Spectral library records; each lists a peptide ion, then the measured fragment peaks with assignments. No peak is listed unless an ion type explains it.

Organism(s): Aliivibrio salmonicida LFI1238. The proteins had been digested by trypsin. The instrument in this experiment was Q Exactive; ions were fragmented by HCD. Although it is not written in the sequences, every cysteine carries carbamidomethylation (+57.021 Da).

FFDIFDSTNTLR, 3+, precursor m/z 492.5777
(120.081, 100) immonium F
(158.093, 2) y1-NH3+
(175.119, 11) y1+
(187.144, 1) int. TL-CO
(201.123, 19) int. DI-CO
(215.139, 1) int. TL
(216.098, 2) int. TN
(229.118, 5) int. DI
(235.108, 3) int. FD-CO
(263.103, 7) int. FD
(267.149, 18) a2+
(271.176, 2) y2-NH3+
(288.203, 4) y2+
(295.144, 6) b2+
(376.187, 4) int. FDI
(389.251, 8) y3+
(410.171, 19) b3+
(485.283, 2) y4-H2O+
(486.266, 4) y4-NH3+
(495.260, 4) a4+
(503.294, 17) y4+
(523.257, 3) b4+
(604.342, 5) y5+
(691.373, 6) y6+
(788.388, 2) y7-H2O+
(806.400, 3) y7+
(935.454, 1) y8-H2O+
P(correct): 0.99

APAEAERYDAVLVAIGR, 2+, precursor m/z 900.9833
(141.102, 18) a2+
(158.092, 15) y1-NH3+
(169.097, 28) b2+
(175.119, 57) y1+
(215.114, 22) y2-NH3+
(232.140, 21) y2+
(284.197, 13) int. AVL
(298.140, 17) int. PAE
(328.198, 14) y3-NH3+
(345.224, 13) y3+
(369.176, 26) b4+
(416.261, 24) y4+
(502.225, 16) b9++
(515.331, 14) y5+
(587.279, 23) b11++
(616.858, 40) y11++
(628.415, 12) y6+
(643.823, 18) b12++
(716.898, 57) y13++
(725.356, 13) b7+
(798.518, 100) y8+
(891.978, 65) parent-H2O++
(892.477, 92) parent-NH3++
(913.544, 18) y9+
(1003.447, 76) b9+
(1074.484, 13) b10+
(1076.607, 30) y10+
(1173.556, 22) b11+
(1286.640, 22) b12+
(1344.725, 11) y12-NH3+
(1385.705, 16) b13+
(1415.768, 12) y13-NH3+
(1416.760, 14) y13-NH3+ isotope
(1456.743, 18) b14+
(1626.846, 12) b16+
(1627.853, 15) b16+ isotope
P(correct): 0.99

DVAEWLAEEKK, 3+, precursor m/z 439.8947
(102.055, 7) immonium E
(129.102, 20) y1-H2O+
(130.086, 5) y1-NH3+
(147.113, 9) y1+
(159.092, 38) immonium W
(173.092, 19) int. AE-CO
(187.108, 100) a2+
(201.087, 15) int. AE
(215.103, 15) b2+
(272.175, 6) int. WL-CO
(275.207, 9) y2+
(286.139, 2) b3+
(300.171, 3) int. WL
(330.129, 2) int. AEE
(359.210, 2) y6++
(386.239, 2) y3-H2O+
(387.166, 6) int. AEW
(404.251, 3) y3+
(443.737, 4) y7-NH3++
(452.250, 4) y7++
(507.766, 3) y8-H2O++
(533.293, 5) y4+
(552.290, 2) y9++
(604.330, 20) y5+
(717.413, 10) y6+
(903.493, 6) y7+
P(correct): 0.99

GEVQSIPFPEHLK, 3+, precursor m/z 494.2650
(110.071, 43) immonium H
(120.081, 75) immonium F
(129.102, 40) y1-H2O+
(130.086, 10) y1-NH3+
(147.113, 21) y1+
(159.076, 76) a2+
(173.128, 26) int. SI-CO
(187.071, 80) b2+
(198.087, 19) int. QS-H2O
(201.123, 11) int. SI
(216.098, 12) int. QS
(217.133, 53) int. PF-CO
(228.134, 38) int. VQ
(245.128, 24) int. PF
(251.150, 20) int. HL
(286.139, 16) b3+
(297.155, 26) int. VQS-H2O
(312.179, 16) y5++
(315.166, 16) int. VQS
(364.161, 25) int. PEH
(397.255, 23) y3+
(434.239, 20) y7++
(477.246, 15) int. PEHL
(623.350, 100) y5+
(721.365, 12) int. PFPEHL
(770.414, 10) y6+
(867.471, 53) y7+
P(correct): 0.99

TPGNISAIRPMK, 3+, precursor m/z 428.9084
(129.102, 100) y1-H2O+
(130.086, 36) y1-NH3+
(147.113, 38) y1+
(171.113, 36) a2+
(199.108, 15) b2+
(269.124, 33) int. PGN
(375.206, 10) y3+
(395.225, 58) y11+++
(401.733, 11) y7++
(531.307, 10) y4+
(543.808, 23) y10++
(644.391, 13) y5+
(715.428, 23) y6+
(802.460, 48) y7+
P(correct): 0.99